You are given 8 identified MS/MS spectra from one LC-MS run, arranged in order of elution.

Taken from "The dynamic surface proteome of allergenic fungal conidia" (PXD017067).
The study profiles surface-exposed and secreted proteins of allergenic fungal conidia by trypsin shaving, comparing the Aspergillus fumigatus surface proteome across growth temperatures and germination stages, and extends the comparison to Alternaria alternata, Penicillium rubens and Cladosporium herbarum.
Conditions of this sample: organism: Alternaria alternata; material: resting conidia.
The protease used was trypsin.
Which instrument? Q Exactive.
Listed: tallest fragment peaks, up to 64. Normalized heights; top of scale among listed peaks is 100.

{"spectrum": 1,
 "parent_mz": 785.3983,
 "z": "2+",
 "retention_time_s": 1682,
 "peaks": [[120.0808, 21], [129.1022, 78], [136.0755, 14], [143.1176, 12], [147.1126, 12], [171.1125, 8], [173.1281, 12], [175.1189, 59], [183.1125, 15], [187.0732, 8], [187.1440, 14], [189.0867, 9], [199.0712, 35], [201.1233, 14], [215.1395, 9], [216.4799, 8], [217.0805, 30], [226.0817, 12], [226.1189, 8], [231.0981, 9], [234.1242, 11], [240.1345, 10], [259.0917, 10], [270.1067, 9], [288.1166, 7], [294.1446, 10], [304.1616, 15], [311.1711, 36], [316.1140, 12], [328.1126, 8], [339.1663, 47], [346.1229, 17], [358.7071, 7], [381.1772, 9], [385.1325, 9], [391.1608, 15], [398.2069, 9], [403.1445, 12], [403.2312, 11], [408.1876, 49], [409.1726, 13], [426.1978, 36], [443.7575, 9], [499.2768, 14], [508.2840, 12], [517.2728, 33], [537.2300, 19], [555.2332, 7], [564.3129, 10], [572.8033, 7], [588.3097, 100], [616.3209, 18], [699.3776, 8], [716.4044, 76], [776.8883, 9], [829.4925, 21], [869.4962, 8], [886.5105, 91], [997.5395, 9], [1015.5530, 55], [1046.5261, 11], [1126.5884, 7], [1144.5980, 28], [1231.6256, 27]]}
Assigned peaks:
- 143.12: int. GL-CO
- 171.11: int. GL
- 173.13: int. LS-CO
- 175.12: y1+
- 183.11: int. LS-H2O
- 187.07: int. EG
- 189.09: int. SE-CO
- 199.07: int. SE-H2O
- 201.12: int. LS
- 217.08: int. SE
- 226.08: b2+
- 231.10: int. EE-CO
- 259.09: int. EE
- 304.16: y2+
- 311.17: a3+
- 316.11: int. EEG
- 328.11: int. SEE-H2O
- 339.17: b3+
- 346.12: int. SEE
- 403.14: int. SEEG
- 403.23: y3+
- 408.19: b4-H2O+
- 409.17: b4-NH3+
- 426.20: b4+
- 443.76: y8++
- 499.28: y9-H2O++
- 508.28: y9++
- 517.27: y4+
- 537.23: b5-H2O+
- 572.80: y10++
- 588.31: y5+
- 616.32: y11++
- 699.38: y6-NH3+
- 716.40: y6+
- 776.89: parent-NH3++
- 829.49: y7+
- 886.51: y8+
- 997.54: y9-H2O+
- 1015.55: y9+
- 1126.59: y10-H2O+
- 1144.60: y10+
- 1231.63: y11+
Possible sequences:
1. [Gln->pyro-Glu]-QNLSEEGLKANVER 99%

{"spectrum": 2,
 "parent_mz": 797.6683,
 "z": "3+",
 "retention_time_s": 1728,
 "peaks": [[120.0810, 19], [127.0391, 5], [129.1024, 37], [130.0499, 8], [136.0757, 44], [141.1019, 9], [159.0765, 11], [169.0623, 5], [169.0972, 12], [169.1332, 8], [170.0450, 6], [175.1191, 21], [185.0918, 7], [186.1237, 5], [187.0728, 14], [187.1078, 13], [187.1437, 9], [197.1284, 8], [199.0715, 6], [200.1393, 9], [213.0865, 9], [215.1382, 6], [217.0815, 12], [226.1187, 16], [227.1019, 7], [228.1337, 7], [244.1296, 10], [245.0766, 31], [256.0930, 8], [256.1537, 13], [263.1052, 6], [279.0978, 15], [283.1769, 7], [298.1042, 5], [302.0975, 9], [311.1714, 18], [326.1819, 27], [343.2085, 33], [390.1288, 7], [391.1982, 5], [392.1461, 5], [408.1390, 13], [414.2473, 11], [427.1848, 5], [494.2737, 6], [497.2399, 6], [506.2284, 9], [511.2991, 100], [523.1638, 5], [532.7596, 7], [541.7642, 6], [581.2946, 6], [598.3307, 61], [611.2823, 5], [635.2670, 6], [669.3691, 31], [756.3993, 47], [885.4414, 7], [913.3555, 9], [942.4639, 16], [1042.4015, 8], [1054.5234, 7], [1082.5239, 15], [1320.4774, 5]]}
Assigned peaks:
- 120.08: imm(F)
- 136.08: imm(Y)
- 141.10: int. PA-CO
- 159.08: int. SA
- 169.06: int. EG-H2O
- 169.10: int. PA
- 175.12: y1+
- 185.09: int. SP
- 187.07: int. EG
- 199.07: int. ES-H2O
- 217.08: int. ES
- 226.12: b2-H2O+
- 227.10: b2-NH3+
- 244.13: b2+
- 245.08: int. DE
- 256.15: y5++
- 263.11: int. FD
- 279.10: int. YD
- 302.10: int. DEG
- 326.18: y3-NH3+
- 343.21: y3+
- 390.13: int. DEY-H2O
- 391.20: b3+
- 392.15: int. FDE
- 408.14: int. DEY
- 414.25: y4+
- 494.27: y5-NH3+
- 506.23: b4+
- 511.30: y5+
- 523.16: int. DEYD
- 598.33: y6+
- 635.27: b5+
- 669.37: y7+
- 756.40: y8+
- 885.44: y9+
- 913.36: b7+
- 942.46: y10+
- 1042.40: b8+
Possible sequences:
1. DKFDEYDEYDEGESASPAPAR 99%

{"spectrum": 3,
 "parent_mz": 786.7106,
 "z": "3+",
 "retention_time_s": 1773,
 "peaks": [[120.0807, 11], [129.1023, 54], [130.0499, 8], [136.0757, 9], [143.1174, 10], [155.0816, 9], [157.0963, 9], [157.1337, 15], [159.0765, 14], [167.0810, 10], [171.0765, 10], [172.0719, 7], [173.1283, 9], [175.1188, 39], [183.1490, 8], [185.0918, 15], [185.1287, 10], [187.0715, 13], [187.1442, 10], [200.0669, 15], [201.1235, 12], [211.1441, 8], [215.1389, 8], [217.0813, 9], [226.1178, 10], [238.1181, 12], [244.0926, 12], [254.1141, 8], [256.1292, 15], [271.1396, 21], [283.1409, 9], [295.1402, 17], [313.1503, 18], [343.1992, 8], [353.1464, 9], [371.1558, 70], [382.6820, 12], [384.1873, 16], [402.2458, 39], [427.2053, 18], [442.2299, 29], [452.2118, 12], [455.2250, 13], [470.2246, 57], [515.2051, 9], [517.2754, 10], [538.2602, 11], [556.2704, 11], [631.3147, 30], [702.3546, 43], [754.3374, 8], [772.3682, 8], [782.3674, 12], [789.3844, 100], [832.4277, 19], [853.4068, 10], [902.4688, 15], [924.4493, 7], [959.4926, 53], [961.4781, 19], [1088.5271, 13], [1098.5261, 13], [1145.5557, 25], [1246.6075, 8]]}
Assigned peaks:
- 157.10: a2+
- 159.08: int. SA
- 167.08: b2-H2O+
- 173.13: int. LS-CO
- 175.12: y1+
- 185.09: b2+
- 187.07: int. AD
- 201.12: int. LS
- 238.12: b3-H2O+
- 244.09: int. GEG
- 256.13: b3+
- 271.14: int. QAA
- 295.14: int. PSQ-H2O
- 313.15: int. PSQ
- 353.15: b4-H2O+
- 371.16: b4+
- 384.19: int. PSQA
- 402.25: y3+
- 442.23: a5+
- 452.21: b5-H2O+
- 455.23: int. PSQAA
- 470.22: b5+
- 517.28: y4+
- 556.27: int. PSQAAT
- 631.31: y5+
- 702.35: y6+
- 782.37: b8+
- 789.38: y7+
- 853.41: b9+
- 902.47: y8+
- 924.45: b10+
- 959.49: y9+
- 1088.53: y10+
- 1145.56: y11+
- 1246.61: y12+
Possible sequences:
1. PSADVPSQAATSTGEGLSANDNIR 99%

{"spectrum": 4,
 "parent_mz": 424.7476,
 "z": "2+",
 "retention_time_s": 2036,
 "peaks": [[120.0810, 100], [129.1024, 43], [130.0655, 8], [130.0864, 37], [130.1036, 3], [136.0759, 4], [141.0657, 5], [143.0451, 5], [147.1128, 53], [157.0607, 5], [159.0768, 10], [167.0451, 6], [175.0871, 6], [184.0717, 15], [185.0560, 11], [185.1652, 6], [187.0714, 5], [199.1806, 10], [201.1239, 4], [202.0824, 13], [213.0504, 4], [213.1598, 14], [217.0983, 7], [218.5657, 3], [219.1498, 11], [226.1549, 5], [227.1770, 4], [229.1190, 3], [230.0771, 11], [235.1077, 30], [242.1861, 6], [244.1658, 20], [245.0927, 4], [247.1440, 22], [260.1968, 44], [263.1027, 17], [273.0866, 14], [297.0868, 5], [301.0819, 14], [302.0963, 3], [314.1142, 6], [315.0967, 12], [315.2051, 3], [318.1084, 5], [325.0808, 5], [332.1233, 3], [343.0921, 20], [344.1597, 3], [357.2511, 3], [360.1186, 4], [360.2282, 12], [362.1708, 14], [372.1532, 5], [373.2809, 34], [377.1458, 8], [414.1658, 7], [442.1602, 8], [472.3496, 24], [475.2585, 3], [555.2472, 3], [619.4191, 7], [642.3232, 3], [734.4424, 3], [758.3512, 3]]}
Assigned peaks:
- 120.08: imm(F)
- 129.10: y1-H2O+
- 130.09: y1-NH3+
- 147.11: y1+
- 185.17: int. VL-CO
- 199.18: int. LL-CO
- 202.08: a2+
- 213.05: b2-NH3+
- 213.16: int. VL
- 219.15: int. FV-CO
- 227.18: int. LL
- 230.08: b2+
- 235.11: int. DF-CO
- 242.19: y2-H2O+
- 247.14: int. FV
- 260.20: y2+
- 263.10: int. DF
- 360.12: b3-NH3+
- 360.23: int. FVL
- 362.17: int. DFV
- 373.28: y3+
- 377.15: b3+
- 472.35: y4+
- 475.26: int. DFVL
- 619.42: y5+
- 734.44: y6+
Possible sequences:
1. NDFVLLK 99%

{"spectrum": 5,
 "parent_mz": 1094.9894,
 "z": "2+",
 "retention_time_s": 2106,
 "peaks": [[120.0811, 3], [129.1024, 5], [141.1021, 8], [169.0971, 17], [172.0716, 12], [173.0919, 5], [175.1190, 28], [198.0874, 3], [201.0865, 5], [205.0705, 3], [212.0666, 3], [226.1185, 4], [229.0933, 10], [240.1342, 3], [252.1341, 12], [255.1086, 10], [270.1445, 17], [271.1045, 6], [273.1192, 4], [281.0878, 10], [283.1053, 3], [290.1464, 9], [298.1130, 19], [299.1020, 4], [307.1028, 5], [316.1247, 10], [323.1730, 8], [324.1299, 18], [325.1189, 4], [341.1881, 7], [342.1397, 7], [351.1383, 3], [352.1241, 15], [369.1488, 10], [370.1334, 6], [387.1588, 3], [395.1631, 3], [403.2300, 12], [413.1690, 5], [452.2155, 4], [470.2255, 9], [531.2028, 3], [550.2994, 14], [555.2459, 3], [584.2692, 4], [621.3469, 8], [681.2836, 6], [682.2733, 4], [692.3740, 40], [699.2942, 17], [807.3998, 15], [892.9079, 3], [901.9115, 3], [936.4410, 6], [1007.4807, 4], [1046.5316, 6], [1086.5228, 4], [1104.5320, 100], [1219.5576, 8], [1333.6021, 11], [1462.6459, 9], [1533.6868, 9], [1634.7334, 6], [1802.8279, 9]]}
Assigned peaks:
- 120.08: imm(F)
- 141.10: int. AP-CO
- 169.10: int. AP
- 172.07: b2+
- 173.09: int. AT
- 175.12: y1+
- 201.09: int. AE
- 212.07: b3-NH3+
- 229.09: b3+
- 240.13: int. APA
- 252.13: int. PAT-H2O
- 270.14: int. PAT
- 273.12: y2-NH3+
- 290.15: y2+
- 298.11: b4-H2O+
- 299.10: b4-NH3+
- 316.12: b4+
- 369.15: b5-H2O+
- 370.13: b5-NH3+
- 387.16: b5+
- 403.23: y3+
- 413.17: int. DPAE
- 470.23: int. PATAE
- 550.30: y4+
- 584.27: int. PATAEN
- 692.37: y6+
- 807.40: y7+
- 892.91: y17-H2O++
- 901.91: y17++
- 936.44: y8+
- 1007.48: y9+
- 1086.52: y10-H2O+
- 1104.53: y10+
- 1219.56: y11+
- 1333.60: y12+
- 1462.65: y13+
- 1533.69: y14+
- 1634.73: y15+
- 1802.83: y17+
Possible sequences:
1. NGGSAPATAENDPAEDAAFLDR 99%

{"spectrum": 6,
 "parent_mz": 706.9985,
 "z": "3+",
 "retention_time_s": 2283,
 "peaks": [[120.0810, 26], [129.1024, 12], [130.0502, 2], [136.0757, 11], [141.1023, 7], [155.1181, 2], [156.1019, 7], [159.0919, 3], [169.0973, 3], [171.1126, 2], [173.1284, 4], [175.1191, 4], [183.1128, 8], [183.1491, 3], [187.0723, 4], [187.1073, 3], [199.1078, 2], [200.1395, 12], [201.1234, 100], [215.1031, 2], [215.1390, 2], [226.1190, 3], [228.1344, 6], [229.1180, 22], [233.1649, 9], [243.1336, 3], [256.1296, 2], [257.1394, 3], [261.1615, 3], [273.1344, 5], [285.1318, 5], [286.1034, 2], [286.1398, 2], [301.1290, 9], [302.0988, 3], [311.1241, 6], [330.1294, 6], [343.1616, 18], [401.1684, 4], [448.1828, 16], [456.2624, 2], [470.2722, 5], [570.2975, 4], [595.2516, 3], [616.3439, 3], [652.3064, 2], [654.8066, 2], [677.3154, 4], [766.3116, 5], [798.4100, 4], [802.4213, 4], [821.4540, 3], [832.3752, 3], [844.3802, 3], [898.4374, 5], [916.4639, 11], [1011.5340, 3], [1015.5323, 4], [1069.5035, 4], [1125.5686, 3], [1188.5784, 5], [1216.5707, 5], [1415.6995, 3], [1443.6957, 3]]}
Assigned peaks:
- 120.08: imm(F)
- 130.05: y1-H2O+
- 136.08: imm(Y)
- 171.11: int. LG
- 187.07: int. GE
- 200.14: int. IN-CO
- 201.12: a2+
- 228.13: int. IN
- 229.12: b2+
- 273.13: int. HY-CO
- 301.13: int. HY
- 311.12: y2+
- 343.16: b3+
- 448.18: y3+
- 595.25: y4+
- 766.31: y6+
- 798.41: b7+
- 832.38: y14++
Possible sequences:
1. DINLGERIVNNDGNFHYE 90%

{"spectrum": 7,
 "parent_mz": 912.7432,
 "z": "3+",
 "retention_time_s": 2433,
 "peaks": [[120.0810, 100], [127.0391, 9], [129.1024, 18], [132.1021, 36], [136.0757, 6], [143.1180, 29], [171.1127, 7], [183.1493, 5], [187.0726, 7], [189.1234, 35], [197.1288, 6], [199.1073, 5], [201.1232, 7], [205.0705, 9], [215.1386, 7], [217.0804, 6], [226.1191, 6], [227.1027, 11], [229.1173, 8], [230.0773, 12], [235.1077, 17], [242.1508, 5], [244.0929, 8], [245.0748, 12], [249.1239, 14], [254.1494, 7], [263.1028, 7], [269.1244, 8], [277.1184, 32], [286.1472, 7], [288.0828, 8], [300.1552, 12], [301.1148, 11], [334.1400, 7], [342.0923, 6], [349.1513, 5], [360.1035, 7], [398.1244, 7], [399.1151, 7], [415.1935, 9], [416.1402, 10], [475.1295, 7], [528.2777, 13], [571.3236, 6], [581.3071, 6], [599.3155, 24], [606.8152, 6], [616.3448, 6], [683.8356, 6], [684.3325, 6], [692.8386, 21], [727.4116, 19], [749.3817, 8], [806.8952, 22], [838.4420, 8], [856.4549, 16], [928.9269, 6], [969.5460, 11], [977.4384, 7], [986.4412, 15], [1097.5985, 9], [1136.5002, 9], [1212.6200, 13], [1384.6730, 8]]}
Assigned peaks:
- 120.08: imm(F)
- 132.10: y1+
- 171.11: y2-H2O+
- 187.07: int. DA
- 189.12: y2+
- 201.12: int. DI-CO
- 217.08: int. DE-CO
- 229.12: int. DI
- 230.08: int. GGD
- 235.11: int. DF-CO
- 242.15: int. IQ
- 244.09: int. QD
- 245.07: int. DE
- 249.12: int. FE-CO
- 263.10: int. DF
- 269.12: b2-NH3+
- 277.12: int. FE
- 288.08: int. DGD
- 300.16: y3-H2O+
- 301.11: int. QDG
- 334.14: int. FEG
- 342.09: int. DED-H2O
- 360.10: int. DED
- 415.19: b3+
- 416.14: int. QDGD
- 475.13: int. DEDD
- 528.28: b4+
- 571.32: a5+
- 581.31: b5-H2O+
- 599.32: b5+
- 606.82: b10++
- 683.84: b12-H2O++
- 684.33: b12-NH3++
- 692.84: b12++
- 727.41: b6+
- 749.38: b13++
- 806.90: b14++
- 838.44: b7-H2O+
- 856.45: b7+
- 928.93: b16++
- 969.55: b8+
- 977.44: b17-H2O++
- 986.44: b17++
- 1097.60: b9+
- 1136.50: b21++
- 1212.62: b10+
- 1384.67: b12+
Possible sequences:
1. ERELAKEIQDGDIDEDDAGGDFEGL 99%

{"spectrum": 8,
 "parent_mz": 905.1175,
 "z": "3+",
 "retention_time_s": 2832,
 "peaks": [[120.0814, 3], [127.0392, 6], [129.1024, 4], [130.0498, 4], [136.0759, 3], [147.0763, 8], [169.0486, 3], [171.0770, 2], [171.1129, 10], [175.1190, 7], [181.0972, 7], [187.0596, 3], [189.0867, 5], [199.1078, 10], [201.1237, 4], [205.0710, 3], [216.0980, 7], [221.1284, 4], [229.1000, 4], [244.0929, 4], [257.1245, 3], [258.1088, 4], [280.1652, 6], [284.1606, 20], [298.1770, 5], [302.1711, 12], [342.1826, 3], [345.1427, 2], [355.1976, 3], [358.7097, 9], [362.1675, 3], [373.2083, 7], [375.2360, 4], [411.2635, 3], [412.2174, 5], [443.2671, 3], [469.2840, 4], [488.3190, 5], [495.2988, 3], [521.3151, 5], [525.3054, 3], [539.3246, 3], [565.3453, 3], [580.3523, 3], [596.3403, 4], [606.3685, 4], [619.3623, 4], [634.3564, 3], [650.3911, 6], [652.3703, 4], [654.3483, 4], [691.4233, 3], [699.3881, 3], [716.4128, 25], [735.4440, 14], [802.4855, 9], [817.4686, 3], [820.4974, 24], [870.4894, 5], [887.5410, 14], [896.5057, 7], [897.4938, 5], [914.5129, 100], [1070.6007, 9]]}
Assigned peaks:
- 171.08: b2-H2O+
- 171.11: int. PT-CO
- 175.12: y1+
- 181.10: int. PT-H2O
- 189.09: b2+
- 199.11: int. PT
- 201.12: int. SL
- 216.10: int. QD-CO
- 229.10: int. PM
- 244.09: int. QD
- 280.17: int. PTV-H2O
- 284.16: b3-H2O+
- 298.18: int. PTV
- 302.17: b3+
- 342.18: int. PML
- 355.20: b4-H2O+
- 358.71: y6++
- 373.21: b4+
- 375.24: y3+
- 411.26: int. PTVL
- 488.32: y4+
- 619.36: y5+
- 652.37: b7-H2O+
- 654.35: int. PTVLQD
- 699.39: y6-NH3+
- 716.41: y6+
- 896.51: y8-H2O+
- 897.49: y8-NH3+
- 914.51: y8+
- 1070.60: y10+
Possible sequences:
1. TSLAPTVLQDSDDNGEGVPTPMLSIR 90%